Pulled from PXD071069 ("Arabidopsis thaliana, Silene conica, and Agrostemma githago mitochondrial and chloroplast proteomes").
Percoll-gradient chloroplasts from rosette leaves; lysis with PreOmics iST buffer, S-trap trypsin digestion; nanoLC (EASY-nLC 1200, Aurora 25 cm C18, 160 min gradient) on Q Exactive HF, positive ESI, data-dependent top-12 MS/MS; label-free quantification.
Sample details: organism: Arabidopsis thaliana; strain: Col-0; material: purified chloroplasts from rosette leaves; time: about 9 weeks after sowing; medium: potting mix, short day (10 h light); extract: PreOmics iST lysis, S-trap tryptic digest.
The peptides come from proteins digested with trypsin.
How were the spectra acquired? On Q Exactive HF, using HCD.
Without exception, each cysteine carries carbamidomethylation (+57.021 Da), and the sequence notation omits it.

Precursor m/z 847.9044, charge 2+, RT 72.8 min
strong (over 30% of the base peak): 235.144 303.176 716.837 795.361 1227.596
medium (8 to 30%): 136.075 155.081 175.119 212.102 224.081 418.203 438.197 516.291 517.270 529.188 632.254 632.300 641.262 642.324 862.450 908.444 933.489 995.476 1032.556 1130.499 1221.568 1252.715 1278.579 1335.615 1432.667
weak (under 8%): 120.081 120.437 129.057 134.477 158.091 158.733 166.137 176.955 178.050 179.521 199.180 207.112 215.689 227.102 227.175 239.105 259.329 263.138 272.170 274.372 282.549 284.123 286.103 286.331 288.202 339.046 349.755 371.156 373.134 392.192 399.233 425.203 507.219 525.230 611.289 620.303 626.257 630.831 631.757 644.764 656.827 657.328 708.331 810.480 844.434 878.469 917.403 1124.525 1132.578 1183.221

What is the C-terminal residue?
R, that is, arginine.

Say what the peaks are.
- 716.837: y13 2+
- 303.176: y2
- 795.361: y6
- 235.144: a2
- 995.476: y8
- 136.075: immonium Y
- 517.270: y4
- 438.197: int(PGGPE)
- 1335.615: y12
- 1432.667: y13
- 155.081: int(PG)
- 175.119: y1
- 212.102: int(PGG)
- 908.444: y7
- 1221.568: y10
- 632.300: y5
- 418.203: y3
- 227.102: int(PE)
- 611.289: y10 2+
- 284.123: int(GPE)
- 263.138: b2
- 525.230: int(PGGPES)
- 1124.525: y9
- 371.156: int(GPES)
- 158.091: y1-NH3

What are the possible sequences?
1) YVPGGPESIYDVDQR (99%)

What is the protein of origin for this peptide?
Organellar oligopeptidase A, chloroplastic/mitochondrial (OOP, Q94AM1, Arabidopsis thaliana), residues 667 to 681; number of other genes with the same peptide: 3.

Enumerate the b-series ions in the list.
b2.

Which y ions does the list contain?
y1, y2, y3, y4, y5, y6, y7, y8, y9, y10, y12 and y13.